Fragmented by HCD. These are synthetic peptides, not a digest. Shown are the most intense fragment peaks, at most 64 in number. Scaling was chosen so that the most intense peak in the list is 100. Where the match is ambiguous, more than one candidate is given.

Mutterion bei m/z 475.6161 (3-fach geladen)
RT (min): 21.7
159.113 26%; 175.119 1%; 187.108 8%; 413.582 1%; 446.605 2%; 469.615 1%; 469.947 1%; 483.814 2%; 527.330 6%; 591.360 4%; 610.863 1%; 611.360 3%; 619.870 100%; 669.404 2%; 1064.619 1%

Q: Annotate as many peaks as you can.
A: 175.119 is y1+; 483.814 is y8++; 527.330 is y9++; 591.360 is y10++; 619.870 is y11++; 413.582 is y11+++; 669.404 is y12++; 446.605 is y12+++; 187.108 is b2+; 610.863 is y11-H2O++; 611.360 is y11-NH3++; 159.113 is a2+; 469.615 is parent-H2O+++; 469.947 is parent-H2O+++ iso1

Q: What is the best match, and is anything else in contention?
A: SVGQSPLRSPLKR
Chance of being right: 99%
Runners-up: none in contention